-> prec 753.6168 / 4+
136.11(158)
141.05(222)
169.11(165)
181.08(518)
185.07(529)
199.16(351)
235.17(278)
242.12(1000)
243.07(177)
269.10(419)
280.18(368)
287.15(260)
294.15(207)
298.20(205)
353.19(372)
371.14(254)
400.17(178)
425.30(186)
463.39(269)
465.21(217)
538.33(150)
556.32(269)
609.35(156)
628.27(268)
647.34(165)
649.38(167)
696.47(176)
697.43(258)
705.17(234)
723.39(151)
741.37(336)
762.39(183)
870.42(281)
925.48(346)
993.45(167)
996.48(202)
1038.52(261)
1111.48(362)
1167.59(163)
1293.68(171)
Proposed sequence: none found

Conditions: organism=Mus musculus. Instrument used: Orbitrap Fusion Lumos. Fragments were measured at unit resolution, so match them within 0.5 m/z.